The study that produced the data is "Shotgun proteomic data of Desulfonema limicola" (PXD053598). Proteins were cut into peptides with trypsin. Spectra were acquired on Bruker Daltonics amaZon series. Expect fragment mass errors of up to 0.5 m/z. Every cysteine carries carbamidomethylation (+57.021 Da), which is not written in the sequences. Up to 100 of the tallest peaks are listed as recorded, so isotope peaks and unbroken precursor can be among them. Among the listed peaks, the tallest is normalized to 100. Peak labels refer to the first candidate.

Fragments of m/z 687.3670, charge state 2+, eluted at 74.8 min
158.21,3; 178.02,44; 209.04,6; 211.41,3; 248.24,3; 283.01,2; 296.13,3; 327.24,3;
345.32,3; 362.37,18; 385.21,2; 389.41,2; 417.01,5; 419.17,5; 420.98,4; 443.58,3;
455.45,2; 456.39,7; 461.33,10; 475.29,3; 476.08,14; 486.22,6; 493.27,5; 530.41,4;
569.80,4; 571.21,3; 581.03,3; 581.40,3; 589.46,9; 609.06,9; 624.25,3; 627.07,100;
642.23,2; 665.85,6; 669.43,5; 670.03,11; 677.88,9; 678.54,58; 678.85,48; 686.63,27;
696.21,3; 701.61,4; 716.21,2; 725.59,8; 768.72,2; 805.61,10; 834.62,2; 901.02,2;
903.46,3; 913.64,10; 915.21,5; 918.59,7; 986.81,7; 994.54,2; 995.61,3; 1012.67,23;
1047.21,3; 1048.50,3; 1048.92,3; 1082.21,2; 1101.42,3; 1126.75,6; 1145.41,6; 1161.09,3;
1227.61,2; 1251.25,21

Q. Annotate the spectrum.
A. y2+ (248.24), y3+ (362.37), y4+ (461.33), y5+ (589.46), y7+ (805.61), y8+ (918.59), y10++ (581.03), b3+ (327.24), b4+ (456.39), b8+ (913.64), b9+ (1012.67), b10+ (1126.75), b11+ (1227.61), y3-NH3+ (345.32), b9-NH3+ (995.61), precursor-H2O++ (678.54)

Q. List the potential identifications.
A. NVLEISEQVNTK (confident)

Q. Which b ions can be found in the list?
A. b3, b4, b8, b9, b10 and b11.

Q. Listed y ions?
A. y2, y3, y4, y5, y7, y8 and y10.

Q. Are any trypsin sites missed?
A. No.